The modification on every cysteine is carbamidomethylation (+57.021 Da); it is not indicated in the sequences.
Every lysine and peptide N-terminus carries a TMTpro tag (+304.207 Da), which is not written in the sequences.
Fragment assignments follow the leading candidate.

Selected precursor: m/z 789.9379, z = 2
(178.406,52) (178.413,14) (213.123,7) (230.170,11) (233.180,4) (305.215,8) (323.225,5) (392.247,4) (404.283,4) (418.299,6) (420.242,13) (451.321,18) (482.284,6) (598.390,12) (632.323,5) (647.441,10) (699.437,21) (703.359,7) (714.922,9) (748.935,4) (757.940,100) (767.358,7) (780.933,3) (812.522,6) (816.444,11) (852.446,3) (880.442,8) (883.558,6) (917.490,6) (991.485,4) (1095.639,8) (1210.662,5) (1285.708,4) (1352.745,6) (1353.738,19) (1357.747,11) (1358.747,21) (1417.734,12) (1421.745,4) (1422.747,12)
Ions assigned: y1 (451.32), y2 (598.39), y3 (699.44), y4 (812.52), y5 (883.56), b1 (420.24), b4 (767.36), b5 (880.44), y7-CH4SO (1095.64), b3-CH4SO (632.32), b4-CH4SO (703.36), b5-CH4SO (816.44), b6-CH4SO (917.49), a1 (392.25), a5 (852.45), parent-CH4SO²⁺ (757.94), parent-H2O²⁺ (780.93), cleaved tag (305.22)
Top candidate: DM[+15.9949]EAITFK, 99%
Molecular formula: C58[13C]14H117N11[15N]4O21S
Calculated monoisotopic mass: 1577.8620 Da
Cleavages seen: 6 of 7
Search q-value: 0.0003
Source protein: Calpain-1 catalytic subunit (CAPN1, P07384)
Species: Homo sapiens
Termini: one end was not made by the enzyme

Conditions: This one is from Homo sapiens. The sample: strain: HCT116; material: cell lysate; extract: soluble fraction after 48-58 °C heat gradient; multiplexed treatments: water control, O-acetyl-ADP-ribose, ADP-ribose, nicotinamide, NAD, AMP (1 mM each). Digestion protease: trypsin. Instrument: Orbitrap Fusion Lumos (fragmentation by HCD).